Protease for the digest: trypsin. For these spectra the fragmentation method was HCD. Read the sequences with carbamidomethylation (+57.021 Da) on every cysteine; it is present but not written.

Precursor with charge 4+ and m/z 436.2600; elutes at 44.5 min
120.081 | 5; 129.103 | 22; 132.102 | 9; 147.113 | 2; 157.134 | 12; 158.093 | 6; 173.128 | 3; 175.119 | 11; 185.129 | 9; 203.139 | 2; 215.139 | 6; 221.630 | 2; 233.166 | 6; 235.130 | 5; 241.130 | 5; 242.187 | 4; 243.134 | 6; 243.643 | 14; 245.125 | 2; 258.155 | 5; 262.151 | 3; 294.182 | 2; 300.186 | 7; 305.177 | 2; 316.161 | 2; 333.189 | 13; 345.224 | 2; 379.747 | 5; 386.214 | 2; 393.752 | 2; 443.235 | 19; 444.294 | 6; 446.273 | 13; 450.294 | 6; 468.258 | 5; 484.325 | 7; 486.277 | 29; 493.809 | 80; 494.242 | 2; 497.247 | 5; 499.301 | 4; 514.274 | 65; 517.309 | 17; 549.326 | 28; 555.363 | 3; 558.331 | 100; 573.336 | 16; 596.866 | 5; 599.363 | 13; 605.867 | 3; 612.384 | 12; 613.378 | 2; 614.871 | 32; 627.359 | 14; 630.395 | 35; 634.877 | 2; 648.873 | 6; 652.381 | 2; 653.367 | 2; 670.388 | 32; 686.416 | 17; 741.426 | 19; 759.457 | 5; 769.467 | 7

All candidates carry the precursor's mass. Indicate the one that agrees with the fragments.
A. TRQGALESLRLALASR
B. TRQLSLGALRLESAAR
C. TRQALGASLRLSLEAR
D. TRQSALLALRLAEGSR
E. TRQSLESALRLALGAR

The answer is A. Tally of matched b and y ions: 17 for A, 4 for B, 5 for C, 5 for D and 3 for E.

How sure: 90%
Ion assignments:
- 157.134: AL-CO internal
- 158.093: y(1)-NH3
- 175.119: y(1)
- 185.129: AL internal
- 215.139: LE-CO internal
- 241.130: b(2)-NH3
- 243.134: LE internal
- 245.125: y(2)-NH3
- 258.155: b(2)
- 262.151: y(2)
- 305.177: b(6)-H2O++
- 316.161: y(3)-NH3
- 333.189: y(3)
- 386.214: b(3)
- 393.752: y(7)++
- 443.235: b(4)
- 446.273: y(4)
- 450.294: y(8)++
- 486.277: a(5)
- 493.809: y(9)++
- 497.247: b(5)-NH3
- 499.301: y(5)-H2O
- 514.274: b(5)
- 517.309: y(5)
- 549.326: y(10)-H2O++
- 558.331: y(10)++
- 599.363: a(6)
- 605.867: y(11)-H2O++
- 612.384: y(6)-H2O
- 614.871: y(11)++
- 627.359: b(6)
- 630.395: y(6)
- 648.873: b(12)++
- 670.388: y(13)-NH3++
- 769.467: y(7)-NH3